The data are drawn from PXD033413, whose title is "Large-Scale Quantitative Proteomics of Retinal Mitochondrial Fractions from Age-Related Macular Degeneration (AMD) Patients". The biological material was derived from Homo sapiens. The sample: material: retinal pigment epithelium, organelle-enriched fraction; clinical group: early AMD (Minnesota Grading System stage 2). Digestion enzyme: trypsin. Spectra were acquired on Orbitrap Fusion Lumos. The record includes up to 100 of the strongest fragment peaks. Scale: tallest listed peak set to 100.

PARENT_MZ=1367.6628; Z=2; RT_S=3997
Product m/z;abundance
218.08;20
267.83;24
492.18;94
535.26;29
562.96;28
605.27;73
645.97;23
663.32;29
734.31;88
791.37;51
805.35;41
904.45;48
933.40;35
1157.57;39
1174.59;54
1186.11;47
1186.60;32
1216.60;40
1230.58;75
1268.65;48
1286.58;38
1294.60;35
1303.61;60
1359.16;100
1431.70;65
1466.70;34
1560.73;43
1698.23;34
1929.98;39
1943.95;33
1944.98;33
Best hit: (-17.03)-QHDQLEAQKLEYHQVIQQMEQK
Posterior probability: 0.99
Alternative assignments: none in contention
PTMs: cyclisation to pyroglutamate on the N-terminus
Chemical formula: C118H184N34O39S
Monoisotopic mass: 2733.3181 Da
Error: -2.6 ppm
Bond coverage: 15 of 21
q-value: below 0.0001
Protein match: Nucleobindin-2 (NUCB2, P80303)
Measured neutral mass: 2733.311 Da
Interpreted peaks:
- 492.18: b4
- 535.26: y4
- 605.27: b5
- 663.32: y5
- 734.31: b6
- 791.37: y6
- 805.35: b7
- 904.45: y7
- 933.40: b8
- 1157.57: b10-NH3
- 1174.59: b10
- 1186.11: y19^2
- 1230.58: b20^2
- 1268.65: y10
- 1286.58: b11-NH3
- 1294.60: b21^2
- 1303.61: b11
- 1359.16: p-NH3^2
- 1431.70: y11
- 1466.70: b12
- 1560.73: y12
- 1929.98: y15
- 1943.95: b16